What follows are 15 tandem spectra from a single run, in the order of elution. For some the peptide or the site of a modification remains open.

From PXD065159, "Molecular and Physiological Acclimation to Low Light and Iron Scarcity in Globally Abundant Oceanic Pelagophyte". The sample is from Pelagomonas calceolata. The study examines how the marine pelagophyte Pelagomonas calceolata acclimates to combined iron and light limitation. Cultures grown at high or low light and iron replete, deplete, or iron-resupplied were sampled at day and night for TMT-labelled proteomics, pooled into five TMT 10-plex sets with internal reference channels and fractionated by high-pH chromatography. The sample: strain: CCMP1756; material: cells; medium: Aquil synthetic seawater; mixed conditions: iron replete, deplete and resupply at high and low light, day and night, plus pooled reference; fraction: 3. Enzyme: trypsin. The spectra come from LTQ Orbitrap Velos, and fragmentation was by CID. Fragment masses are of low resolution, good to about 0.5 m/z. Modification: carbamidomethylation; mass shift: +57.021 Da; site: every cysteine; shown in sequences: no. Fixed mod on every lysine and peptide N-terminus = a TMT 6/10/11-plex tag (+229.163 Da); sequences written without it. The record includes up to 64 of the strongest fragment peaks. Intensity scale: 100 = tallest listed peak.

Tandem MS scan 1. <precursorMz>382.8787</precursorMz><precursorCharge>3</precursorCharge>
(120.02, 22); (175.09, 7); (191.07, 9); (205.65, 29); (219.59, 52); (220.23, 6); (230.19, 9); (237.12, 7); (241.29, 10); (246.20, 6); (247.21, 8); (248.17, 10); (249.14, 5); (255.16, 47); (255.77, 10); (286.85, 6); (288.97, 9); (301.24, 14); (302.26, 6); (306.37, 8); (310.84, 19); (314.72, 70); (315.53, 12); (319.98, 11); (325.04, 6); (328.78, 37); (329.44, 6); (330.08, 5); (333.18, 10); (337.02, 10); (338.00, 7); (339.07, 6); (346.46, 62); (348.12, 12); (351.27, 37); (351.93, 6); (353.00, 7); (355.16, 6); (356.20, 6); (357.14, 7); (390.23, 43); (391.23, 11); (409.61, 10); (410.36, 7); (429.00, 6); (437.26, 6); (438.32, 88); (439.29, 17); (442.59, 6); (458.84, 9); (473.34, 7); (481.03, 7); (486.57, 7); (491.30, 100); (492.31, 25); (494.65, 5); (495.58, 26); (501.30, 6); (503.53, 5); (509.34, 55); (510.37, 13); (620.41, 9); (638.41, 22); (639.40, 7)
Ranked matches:
1. AHAFTGSAR - 99%
PTMs: only the fixed ones | Calculated mass: 1145.6144 Da | Matched intensity: 53% | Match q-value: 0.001
Matched peaks:
175.09,y1
333.18,y3
390.23,y4
491.30,y5
301.24,b1
438.32,b2
219.59,b2^2
509.34,b3
255.16,b3^2
328.78,b4^2
310.84,y6-18^2
319.98,y6^2 or b4-18^2
638.41,y6 or b4-18
120.02,immonium F
391.23,y4 isotope
439.29,b2 isotope
492.31,y5 isotope
510.37,b3 isotope

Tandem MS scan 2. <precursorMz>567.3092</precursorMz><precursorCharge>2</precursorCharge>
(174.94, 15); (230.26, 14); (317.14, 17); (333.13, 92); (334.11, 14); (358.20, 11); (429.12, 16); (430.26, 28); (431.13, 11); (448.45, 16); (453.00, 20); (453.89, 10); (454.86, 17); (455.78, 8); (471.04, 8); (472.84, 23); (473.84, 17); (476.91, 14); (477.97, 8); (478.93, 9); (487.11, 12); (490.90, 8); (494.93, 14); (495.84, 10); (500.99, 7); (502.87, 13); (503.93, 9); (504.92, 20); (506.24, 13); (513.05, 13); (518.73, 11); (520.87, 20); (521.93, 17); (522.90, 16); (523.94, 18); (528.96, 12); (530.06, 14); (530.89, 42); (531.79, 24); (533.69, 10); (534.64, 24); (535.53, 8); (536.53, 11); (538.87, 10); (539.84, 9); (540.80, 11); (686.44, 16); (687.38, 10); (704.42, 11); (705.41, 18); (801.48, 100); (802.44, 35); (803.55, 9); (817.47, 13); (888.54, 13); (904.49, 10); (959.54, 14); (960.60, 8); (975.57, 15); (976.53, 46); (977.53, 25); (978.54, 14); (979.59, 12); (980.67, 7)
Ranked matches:
1. SLQQDSAR - 75%
Matched peaks:
174.94,y1
333.13,y3
704.42,y6
817.47,y7
317.14,b1
430.26,b2
686.44,b4
801.48,b5
888.54,b6
959.54,b7
802.44,b5 isotope
960.60,b7 isotope

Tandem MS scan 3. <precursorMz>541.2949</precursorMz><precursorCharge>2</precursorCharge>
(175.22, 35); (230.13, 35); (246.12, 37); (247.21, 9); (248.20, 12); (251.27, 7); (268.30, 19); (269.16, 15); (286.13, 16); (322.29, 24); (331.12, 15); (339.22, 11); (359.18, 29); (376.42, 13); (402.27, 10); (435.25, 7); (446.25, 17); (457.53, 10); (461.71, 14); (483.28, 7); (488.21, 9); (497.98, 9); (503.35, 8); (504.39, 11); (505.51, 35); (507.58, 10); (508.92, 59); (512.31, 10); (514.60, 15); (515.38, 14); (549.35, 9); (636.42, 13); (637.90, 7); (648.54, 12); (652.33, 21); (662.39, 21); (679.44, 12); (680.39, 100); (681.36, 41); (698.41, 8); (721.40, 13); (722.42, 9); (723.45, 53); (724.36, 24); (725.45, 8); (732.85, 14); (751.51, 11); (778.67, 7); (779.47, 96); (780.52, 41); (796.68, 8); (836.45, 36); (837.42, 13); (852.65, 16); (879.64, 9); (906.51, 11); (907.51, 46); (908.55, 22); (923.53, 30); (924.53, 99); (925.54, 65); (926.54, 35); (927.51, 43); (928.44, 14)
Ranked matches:
1. ESSFVQR - 90%
PTMs: only the fixed ones | Calculated mass: 1080.5767 Da | Matched intensity: 37% | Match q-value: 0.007
Matched peaks:
175.22,y1
402.27,y3
549.35,y4
636.42,y5
723.45,y6
359.18,b1
446.25,b2
680.39,b4
779.47,b5
907.51,b6
662.39,b4-18
681.36,b4 isotope
724.36,y6 isotope
780.52,b5 isotope
908.55,b6 isotope

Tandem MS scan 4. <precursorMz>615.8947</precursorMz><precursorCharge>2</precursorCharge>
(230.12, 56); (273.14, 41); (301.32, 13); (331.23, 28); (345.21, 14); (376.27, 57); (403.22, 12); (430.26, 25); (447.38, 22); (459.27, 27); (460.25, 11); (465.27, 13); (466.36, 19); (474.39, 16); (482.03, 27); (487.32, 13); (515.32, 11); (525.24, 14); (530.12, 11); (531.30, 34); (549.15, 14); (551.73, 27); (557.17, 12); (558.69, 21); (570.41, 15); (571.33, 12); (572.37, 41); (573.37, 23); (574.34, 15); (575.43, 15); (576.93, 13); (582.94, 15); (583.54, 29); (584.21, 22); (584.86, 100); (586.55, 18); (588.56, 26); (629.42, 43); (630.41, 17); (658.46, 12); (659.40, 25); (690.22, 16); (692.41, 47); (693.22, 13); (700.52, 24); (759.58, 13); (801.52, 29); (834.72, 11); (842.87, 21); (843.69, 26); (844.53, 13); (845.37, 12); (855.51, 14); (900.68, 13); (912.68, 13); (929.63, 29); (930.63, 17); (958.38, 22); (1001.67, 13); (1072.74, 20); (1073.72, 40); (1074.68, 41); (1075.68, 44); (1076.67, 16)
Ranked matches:
1. TVTAGPVK - 90%
PTMs: only the fixed ones | Calculated mass: 1229.7749 Da | Matched intensity: 23% | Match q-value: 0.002
Matched peaks:
376.27,y1
572.37,y3
629.42,y4
700.52,y5
801.52,y6
900.68,y7
331.23,b1
430.26,b2
531.30,b3
659.40,b5
855.51,b7
630.41,y4 isotope

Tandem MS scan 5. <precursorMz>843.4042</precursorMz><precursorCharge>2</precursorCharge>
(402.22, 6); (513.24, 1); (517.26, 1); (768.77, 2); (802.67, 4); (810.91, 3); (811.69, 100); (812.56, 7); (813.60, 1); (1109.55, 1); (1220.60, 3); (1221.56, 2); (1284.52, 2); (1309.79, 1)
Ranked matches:
1. M[+15.9949]AEFTQSEDVGAR - 90%
PTMs: oxidation on M1 | Calculated mass: 1684.7929 Da | Matched intensity: 10% | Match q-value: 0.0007
Matched peaks:
402.22,y4
517.26,y5
1109.55,y10
1284.52,b9
1220.60,y11-18

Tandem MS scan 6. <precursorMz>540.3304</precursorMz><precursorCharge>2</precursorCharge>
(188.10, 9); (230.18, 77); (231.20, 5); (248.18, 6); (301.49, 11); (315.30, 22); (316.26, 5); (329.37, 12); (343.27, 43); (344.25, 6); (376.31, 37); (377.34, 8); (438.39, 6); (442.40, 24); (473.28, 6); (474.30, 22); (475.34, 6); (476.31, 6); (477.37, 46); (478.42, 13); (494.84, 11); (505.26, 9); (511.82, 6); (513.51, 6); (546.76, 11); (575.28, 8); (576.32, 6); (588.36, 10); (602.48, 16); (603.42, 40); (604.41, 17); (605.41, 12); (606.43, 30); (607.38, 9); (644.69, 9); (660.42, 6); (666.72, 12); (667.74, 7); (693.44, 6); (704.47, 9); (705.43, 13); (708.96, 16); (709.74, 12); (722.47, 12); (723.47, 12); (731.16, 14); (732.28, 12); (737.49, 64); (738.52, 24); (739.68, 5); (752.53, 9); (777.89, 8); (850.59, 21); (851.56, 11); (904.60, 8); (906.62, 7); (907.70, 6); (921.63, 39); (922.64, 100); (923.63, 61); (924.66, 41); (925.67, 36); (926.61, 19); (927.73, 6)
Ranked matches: no peptide assigned

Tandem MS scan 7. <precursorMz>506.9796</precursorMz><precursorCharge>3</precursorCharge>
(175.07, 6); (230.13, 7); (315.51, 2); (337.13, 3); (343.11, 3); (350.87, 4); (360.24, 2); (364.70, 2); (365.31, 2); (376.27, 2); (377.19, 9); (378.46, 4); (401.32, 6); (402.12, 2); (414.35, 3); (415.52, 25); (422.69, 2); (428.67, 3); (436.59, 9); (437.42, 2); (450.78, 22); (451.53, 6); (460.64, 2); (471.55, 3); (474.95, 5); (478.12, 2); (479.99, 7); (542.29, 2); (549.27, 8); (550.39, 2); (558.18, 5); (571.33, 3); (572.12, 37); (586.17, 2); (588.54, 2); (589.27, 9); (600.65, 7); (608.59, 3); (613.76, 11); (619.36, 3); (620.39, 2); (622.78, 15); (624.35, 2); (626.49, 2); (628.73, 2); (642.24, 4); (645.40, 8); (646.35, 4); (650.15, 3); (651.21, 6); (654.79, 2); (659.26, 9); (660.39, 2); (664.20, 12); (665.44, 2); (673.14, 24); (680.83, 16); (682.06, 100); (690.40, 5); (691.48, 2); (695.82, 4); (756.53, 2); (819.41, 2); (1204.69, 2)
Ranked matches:
1. LKEAIETTR - 90%
PTMs: only the fixed ones | Calculated mass: 1517.9183 Da | Matched intensity: 37% | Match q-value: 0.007
Matched peaks:
175.07,y1
377.19,y3
619.36,y5
690.40,y6
819.41,y7
589.27,y8^2
343.11,b1
350.87,b2^2
415.52,b3^2
450.78,b4^2
572.12,b6^2
622.78,b7^2
673.14,b8^2
613.76,b7-18^2 or b7-17^2
691.48,y6 isotope

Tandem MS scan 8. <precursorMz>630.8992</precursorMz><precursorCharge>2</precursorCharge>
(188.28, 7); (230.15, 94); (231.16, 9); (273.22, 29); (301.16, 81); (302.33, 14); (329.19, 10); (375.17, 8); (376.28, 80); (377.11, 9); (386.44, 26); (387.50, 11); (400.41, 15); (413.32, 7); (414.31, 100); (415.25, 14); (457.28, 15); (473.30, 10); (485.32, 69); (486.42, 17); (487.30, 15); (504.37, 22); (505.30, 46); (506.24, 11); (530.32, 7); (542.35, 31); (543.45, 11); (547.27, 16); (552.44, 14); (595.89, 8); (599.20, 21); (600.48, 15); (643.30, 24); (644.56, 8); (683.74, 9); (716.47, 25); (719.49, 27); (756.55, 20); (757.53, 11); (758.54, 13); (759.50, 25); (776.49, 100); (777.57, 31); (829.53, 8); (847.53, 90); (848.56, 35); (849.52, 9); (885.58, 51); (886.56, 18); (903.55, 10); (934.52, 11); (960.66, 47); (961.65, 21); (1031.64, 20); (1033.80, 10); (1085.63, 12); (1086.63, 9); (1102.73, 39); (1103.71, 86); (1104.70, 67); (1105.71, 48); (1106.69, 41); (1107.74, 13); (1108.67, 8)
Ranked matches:
1. ALAGTLEK - 98%
PTMs: only the fixed ones | Calculated mass: 1259.7855 Da | Matched intensity: 59% | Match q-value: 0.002
Matched peaks:
376.28,y1
505.30,y2
719.49,y4
776.49,y5
847.53,y6
960.66,y7
301.16,b1
414.31,b2
485.32,b3
542.35,b4
643.30,b5
756.55,b6
885.58,b7
759.50,y5-17
829.53,y6-18
273.22,a1
386.44,a2
457.28,a3
377.11,y1 isotope
415.25,b2 isotope
486.42,b3 isotope
506.24,y2 isotope
543.45,b4 isotope
757.53,b6 isotope
777.57,y5 isotope
848.56,y6 isotope
886.56,b7 isotope
961.65,y7 isotope

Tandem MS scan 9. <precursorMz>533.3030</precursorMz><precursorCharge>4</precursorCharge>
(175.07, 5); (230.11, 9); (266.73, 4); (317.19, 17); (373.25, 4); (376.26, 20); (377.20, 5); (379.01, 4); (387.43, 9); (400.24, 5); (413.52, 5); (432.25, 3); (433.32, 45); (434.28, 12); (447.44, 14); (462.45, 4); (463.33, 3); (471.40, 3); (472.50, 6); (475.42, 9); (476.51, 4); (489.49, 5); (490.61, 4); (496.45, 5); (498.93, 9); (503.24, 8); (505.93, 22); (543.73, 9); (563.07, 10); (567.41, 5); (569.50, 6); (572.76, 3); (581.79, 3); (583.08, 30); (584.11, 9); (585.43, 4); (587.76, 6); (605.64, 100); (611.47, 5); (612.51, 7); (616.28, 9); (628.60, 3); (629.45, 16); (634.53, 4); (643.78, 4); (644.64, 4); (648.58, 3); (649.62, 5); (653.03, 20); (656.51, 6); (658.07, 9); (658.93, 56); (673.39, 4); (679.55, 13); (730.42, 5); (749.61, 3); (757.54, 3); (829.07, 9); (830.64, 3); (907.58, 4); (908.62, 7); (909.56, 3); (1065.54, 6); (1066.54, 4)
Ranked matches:
1. EREEALKAELADAAR - 95%
PTMs: only the fixed ones | Calculated mass: 2129.1846 Da | Matched intensity: 39% | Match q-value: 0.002
Matched peaks:
175.07,y1
317.19,y3
432.25,y4
503.24,y5
616.28,y6
373.25,y7^2
643.78,y10^2
679.55,y11^2
387.43,b4^2
658.07,b7^2
505.93,b9^3
543.73,b10^3
907.58,b12^2
605.64,b12^3
629.45,b13^3
653.03,b14^3

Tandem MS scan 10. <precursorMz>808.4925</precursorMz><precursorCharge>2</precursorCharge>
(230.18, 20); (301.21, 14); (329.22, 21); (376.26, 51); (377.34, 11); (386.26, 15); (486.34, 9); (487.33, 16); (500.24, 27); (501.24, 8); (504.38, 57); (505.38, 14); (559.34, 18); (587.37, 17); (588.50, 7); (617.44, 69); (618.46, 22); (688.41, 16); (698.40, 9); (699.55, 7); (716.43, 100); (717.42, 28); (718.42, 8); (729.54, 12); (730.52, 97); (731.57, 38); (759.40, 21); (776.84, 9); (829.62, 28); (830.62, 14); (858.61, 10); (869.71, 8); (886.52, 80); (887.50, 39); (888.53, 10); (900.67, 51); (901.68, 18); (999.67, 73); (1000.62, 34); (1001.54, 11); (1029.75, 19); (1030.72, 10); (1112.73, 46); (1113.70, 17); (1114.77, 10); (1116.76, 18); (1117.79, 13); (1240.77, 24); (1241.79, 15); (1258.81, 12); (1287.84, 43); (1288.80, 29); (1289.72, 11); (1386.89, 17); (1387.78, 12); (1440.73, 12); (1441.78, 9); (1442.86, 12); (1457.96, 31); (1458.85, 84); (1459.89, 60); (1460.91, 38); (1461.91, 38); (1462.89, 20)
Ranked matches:
1. VGNSEAVLLQK - 99%
PTMs: only the fixed ones | Calculated mass: 1614.9711 Da | Matched intensity: 72% | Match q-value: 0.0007
Matched peaks:
376.26,y1
504.38,y2
617.44,y3
730.52,y4
829.62,y5
900.67,y6
1029.75,y7
1116.76,y8
1287.84,y10
329.22,b1
386.26,b2
500.24,b3
587.37,b4
716.43,b5
886.52,b7
999.67,b8
1112.73,b9
1240.77,b10
486.34,y2-18
487.33,y2-17
698.40,b5-18
301.21,a1
559.34,a4
688.41,a5
377.34,y1 isotope
501.24,b3 isotope
505.38,y2 isotope
588.50,b4 isotope
618.46,y3 isotope
717.42,b5 isotope
731.57,y4 isotope
830.62,y5 isotope
887.50,b7 isotope
901.68,y6 isotope
1000.62,b8 isotope
1030.72,y7 isotope
1113.70,b9 isotope
1117.79,y8 isotope
1241.79,b10 isotope
1288.80,y10 isotope

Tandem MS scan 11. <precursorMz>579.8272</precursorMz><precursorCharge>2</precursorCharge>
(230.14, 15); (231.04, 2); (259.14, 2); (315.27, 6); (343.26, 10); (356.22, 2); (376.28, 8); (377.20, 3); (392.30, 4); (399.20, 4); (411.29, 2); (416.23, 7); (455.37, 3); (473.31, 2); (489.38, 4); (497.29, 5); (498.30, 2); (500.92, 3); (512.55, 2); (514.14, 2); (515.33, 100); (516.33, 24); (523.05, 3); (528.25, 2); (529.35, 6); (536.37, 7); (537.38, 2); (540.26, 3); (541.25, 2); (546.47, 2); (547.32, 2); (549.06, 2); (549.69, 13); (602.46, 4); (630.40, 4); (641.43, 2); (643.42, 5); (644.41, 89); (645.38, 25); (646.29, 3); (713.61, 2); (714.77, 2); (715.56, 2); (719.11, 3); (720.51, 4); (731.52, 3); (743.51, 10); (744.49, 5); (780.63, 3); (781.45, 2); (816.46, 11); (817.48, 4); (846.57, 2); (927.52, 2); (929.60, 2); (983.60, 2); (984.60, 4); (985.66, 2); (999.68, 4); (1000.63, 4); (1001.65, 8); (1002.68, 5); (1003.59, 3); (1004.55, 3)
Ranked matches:
1. IWDVPSGR - 90%
PTMs: only the fixed ones | Calculated mass: 1157.6396 Da | Matched intensity: 66% | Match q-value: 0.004
Matched peaks:
416.23,y4
515.33,y5
630.40,y6
816.46,y7
343.26,b1
529.35,b2
644.41,b3
743.51,b4
927.52,b6
984.60,b7
399.20,y4-17
497.29,y5-18
315.27,a1
516.33,y5 isotope
645.38,b3 isotope
744.49,b4 isotope
817.48,y7 isotope
985.66,b7 isotope

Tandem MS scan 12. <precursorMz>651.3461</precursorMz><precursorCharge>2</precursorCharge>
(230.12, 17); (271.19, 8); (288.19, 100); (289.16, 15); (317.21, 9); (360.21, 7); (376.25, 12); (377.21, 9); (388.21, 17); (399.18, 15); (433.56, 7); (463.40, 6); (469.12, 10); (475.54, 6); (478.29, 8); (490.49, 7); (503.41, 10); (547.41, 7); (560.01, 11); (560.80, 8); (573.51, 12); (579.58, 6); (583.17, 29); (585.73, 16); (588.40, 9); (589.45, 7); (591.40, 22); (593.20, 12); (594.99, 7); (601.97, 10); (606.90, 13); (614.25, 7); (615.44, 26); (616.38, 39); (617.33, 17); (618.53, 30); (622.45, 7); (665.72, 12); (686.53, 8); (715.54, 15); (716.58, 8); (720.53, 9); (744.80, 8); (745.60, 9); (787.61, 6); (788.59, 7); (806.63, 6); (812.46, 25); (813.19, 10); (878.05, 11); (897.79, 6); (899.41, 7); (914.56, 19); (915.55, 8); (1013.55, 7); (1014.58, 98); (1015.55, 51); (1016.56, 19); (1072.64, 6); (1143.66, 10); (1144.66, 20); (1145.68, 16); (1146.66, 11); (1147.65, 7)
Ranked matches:
1. SAPMPWDIR - 75%
Matched peaks:
288.19,y2
686.53,y5
914.56,y7
317.21,b1
388.21,b2
616.38,b4
899.41,b6
1014.58,b7
271.19,y2-17
360.21,a2
617.33,b4 isotope
915.55,y7 isotope
1015.55,b7 isotope

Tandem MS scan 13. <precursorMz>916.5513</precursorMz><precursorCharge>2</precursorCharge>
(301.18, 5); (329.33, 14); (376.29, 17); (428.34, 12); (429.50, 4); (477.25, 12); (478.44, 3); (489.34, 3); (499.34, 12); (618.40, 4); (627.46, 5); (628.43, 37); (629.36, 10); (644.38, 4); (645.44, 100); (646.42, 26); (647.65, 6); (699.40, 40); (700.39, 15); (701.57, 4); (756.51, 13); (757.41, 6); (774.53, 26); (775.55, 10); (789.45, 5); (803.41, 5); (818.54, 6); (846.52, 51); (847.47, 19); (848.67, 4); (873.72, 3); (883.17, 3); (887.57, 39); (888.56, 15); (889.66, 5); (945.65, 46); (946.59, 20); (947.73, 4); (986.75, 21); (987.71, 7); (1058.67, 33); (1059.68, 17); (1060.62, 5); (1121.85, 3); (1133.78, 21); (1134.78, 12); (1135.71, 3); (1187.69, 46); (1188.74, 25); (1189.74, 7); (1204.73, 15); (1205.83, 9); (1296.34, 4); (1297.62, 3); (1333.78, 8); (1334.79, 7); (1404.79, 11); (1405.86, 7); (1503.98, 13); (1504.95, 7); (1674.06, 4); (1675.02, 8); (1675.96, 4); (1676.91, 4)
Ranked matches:
1. VVAEAFVLEPATK - 99%
PTMs: only the fixed ones | Calculated mass: 1831.0861 Da | Matched intensity: 89% | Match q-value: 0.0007
Matched peaks:
376.29,y1
477.25,y2
645.44,y4
774.53,y5
887.57,y6
986.75,y7
1133.78,y8
1204.73,y9
1333.78,y10
1404.79,y11
1503.98,y12
329.33,b1
428.34,b2
499.34,b3
628.43,b4
699.40,b5
846.52,b6
945.65,b7
1058.67,b8
1187.69,b9
627.46,y4-18
756.51,y5-18
301.18,a1
818.54,a6
429.50,b2 isotope
478.44,y2 isotope
629.36,b4 isotope
646.42,y4 isotope
700.39,b5 isotope
775.55,y5 isotope
847.47,b6 isotope
888.56,y6 isotope
946.59,b7 isotope
987.71,y7 isotope
1059.68,b8 isotope
1134.78,y8 isotope
1188.74,b9 isotope
1205.83,y9 isotope
1334.79,y10 isotope
1405.86,y11 isotope
1504.95,y12 isotope

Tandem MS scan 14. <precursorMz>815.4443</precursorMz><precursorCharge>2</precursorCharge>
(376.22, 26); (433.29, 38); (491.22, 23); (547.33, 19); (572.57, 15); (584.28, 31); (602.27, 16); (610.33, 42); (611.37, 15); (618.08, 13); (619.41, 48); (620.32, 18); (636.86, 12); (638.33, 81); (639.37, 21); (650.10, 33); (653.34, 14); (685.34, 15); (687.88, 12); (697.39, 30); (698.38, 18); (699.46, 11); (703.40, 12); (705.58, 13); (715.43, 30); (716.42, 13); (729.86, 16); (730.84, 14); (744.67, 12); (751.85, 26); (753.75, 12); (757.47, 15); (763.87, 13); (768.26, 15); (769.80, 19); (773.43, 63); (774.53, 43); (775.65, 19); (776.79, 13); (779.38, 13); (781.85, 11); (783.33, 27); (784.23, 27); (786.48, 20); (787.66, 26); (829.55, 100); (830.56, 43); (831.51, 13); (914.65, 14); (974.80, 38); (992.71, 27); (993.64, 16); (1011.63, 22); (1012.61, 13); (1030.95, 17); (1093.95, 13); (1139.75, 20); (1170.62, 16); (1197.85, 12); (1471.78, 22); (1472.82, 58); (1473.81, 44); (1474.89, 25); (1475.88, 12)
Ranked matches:
1. TCFYPLWGK - 85%
PTMs: only the fixed ones | Calculated mass: 1628.8791 Da | Matched intensity: 38% | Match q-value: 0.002
Matched peaks:
376.22,y1
433.29,y2
619.41,y3
829.55,y5
992.71,y6
1139.75,y7
491.22,b2
638.33,b3
1011.63,b6
715.43,y4-17
783.33,b4-18
610.33,a3
639.37,b3 isotope
716.42,y4-17 isotope
830.56,y5 isotope
993.64,y6 isotope
1012.61,b6 isotope

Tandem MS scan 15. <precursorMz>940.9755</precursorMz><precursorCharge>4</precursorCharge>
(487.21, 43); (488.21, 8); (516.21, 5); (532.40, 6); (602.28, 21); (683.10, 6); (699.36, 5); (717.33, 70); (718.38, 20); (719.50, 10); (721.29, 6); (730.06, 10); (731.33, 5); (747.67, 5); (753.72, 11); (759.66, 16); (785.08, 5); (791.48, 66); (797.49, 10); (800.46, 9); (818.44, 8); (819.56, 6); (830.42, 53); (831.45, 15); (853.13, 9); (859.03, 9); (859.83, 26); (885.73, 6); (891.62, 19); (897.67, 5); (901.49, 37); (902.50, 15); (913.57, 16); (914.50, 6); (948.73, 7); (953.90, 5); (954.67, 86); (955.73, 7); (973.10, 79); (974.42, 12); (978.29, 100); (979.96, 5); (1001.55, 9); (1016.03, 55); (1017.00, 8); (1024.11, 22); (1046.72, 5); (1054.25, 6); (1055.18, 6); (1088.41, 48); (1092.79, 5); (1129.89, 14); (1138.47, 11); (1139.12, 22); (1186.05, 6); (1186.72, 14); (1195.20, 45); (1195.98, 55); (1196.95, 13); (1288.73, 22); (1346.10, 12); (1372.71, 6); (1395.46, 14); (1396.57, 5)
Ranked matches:
1. ELTASSLPDEDAEKTETLWDVAALDDPQSR - 90%
PTMs: only the fixed ones | Calculated mass: 3759.8733 Da | Matched intensity: 44% | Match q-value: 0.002
Matched peaks:
487.21,y4
602.28,y5
717.33,y6
830.42,y7
901.49,y8
1372.71,y12
731.33,b5
818.44,b6
730.06,b12^2
973.10,b14^2
1088.41,b16^2
1138.47,b17^2
1195.20,b18^2
1346.10,b20^2
1395.46,b21^2
699.36,y6-18
800.46,b6-18
913.57,b7-18
488.21,y4 isotope
718.38,y6 isotope
831.45,y7 isotope
902.50,y8 isotope
914.50,b7-18 isotope